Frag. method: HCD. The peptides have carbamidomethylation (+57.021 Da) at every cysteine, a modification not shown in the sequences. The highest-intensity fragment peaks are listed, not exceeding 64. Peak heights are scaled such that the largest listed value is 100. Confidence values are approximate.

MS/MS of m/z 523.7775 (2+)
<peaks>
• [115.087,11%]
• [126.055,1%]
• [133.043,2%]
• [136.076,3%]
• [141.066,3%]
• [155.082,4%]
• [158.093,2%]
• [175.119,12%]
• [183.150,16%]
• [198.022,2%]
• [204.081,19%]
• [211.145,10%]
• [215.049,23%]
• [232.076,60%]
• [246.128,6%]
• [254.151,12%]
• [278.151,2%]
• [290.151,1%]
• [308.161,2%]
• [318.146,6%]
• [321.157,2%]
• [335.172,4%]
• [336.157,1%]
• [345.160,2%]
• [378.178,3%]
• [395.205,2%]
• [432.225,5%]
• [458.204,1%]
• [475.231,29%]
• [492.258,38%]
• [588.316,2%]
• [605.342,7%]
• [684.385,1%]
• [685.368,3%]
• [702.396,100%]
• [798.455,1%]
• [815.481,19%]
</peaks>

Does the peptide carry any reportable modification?
No, none to report.

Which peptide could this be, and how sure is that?
ACLPLPGYR, probability 0.99

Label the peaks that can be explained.
Imm-C(cam) = 133.043 | Imm-Y = 136.076 | int. PG = 155.082 | y1-NH3 = 158.093 | y1 = 175.119 | int. LP-CO = 183.150 | a2 = 204.081 | int. LP = 211.145 | b2 = 232.076 | int. PGY = 318.146 | y2-NH3 = 321.157 | b3 = 345.160 | y3-NH3 = 378.178 | y3 = 395.205 | y4-NH3 = 475.231 | y4 = 492.258 | y5-NH3 = 588.316 | y5 = 605.342 | y6-NH3 = 685.368 | y6 = 702.396 | y7-NH3 = 798.455 | y7 = 815.481

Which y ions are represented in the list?
y1, y3, y4, y5, y6 and y7.

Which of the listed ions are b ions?
b2 and b3.